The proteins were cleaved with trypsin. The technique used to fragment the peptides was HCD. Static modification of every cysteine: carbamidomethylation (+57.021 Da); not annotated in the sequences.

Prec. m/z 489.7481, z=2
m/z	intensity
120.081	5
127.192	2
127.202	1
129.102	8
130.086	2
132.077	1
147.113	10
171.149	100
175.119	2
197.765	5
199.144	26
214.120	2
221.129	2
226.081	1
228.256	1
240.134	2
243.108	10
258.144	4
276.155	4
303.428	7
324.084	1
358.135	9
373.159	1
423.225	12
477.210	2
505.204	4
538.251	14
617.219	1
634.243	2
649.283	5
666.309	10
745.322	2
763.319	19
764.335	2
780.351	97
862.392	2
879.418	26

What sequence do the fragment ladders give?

Taking the precursor at m/z 489.7481 with its charge of 2+, we get a neutral mass of 977.482 Da.

y series read C-terminus first; origin at water plus a proton (19.018):
y1 147.113: +128.095 = K
y2 276.155: +129.042 = E
y3 423.225: +147.070 = F
y4 538.251: +115.026 = D
y5 666.309: +128.058 = Q
y6 780.351: +114.042 = N
y7 879.418: +99.067 = V
MH+ - last y ion: 99.07 = V

The matched peptide reads VVNQDFEK and has a calculated mass of 977.482 Da.

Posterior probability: 99%
Fragment assignments: a2 = 171.149 | y6 = 780.351 | b2 = 199.144 | y7 = 879.418 | y6-NH3 = 763.319 | y4 = 538.251 | y3 = 423.225 | internal NQ = 243.108 | y5 = 666.309 | y1 = 147.113 | internal NQD = 358.135 | y1-H2O = 129.102 | y5-NH3 = 649.283 | Imm-F = 120.081 | internal NQDF = 505.204 | y2 = 276.155 | y2-H2O = 258.144 | internal VN = 214.120 | y7-NH3 = 862.392 | y1-NH3 = 130.086